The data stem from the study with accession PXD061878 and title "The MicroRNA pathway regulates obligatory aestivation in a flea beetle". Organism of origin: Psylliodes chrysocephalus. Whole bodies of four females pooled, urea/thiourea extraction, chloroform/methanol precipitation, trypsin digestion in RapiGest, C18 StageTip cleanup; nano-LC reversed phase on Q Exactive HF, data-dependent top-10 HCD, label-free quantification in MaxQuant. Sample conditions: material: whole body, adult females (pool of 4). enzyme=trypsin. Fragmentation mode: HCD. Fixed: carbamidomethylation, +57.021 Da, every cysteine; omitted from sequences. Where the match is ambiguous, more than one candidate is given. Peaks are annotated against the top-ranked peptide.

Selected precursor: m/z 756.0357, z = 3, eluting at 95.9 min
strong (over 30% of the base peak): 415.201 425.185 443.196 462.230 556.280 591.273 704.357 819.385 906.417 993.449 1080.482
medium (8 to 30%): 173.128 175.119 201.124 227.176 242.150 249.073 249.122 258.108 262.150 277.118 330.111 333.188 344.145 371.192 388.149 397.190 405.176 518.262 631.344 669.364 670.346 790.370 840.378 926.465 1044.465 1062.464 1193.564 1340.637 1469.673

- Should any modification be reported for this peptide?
  Yes. Reportable: cyclisation to pyroglutamate on the N-terminus.

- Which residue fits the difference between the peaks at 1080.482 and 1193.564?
  The interval measures 113.082 and matches leucine or isoleucine (L/I), residue mass 113.084.

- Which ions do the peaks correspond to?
  175.119 -> y1, 262.150 -> y2, 333.188 -> y3, 462.230 -> y4, 591.273 -> y5, 704.357 -> y6, 819.385 -> y7, 906.417 -> y8, 993.449 -> y9, 1080.482 -> y10, 1193.564 -> y11, 1340.637 -> y12, 1469.673 -> y13, 330.111 -> b3, 443.196 -> b4, 556.280 -> b5, 669.364 -> b6, 926.465 -> b8, 1062.464 -> y10-18, 790.370 -> y14-18^2, 425.185 -> b4-18, 415.201 -> a4, 173.128 -> int SL-28, 201.124 -> int SL, 227.176 -> int LL, 242.150 -> int LQ, 249.122 -> int EF-28, 258.108 -> int QE, 277.118 -> int EF, 371.192 -> int LQE, 405.176 -> int QEF, 518.262 -> int LQEF

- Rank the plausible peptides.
  1. [Gln->pyro-Glu]-QMSLLLQEFLSSSDIEEASR (almost certain)

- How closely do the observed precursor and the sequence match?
  From the calculated m/z, 756.0351, an error of +0.8 ppm follows.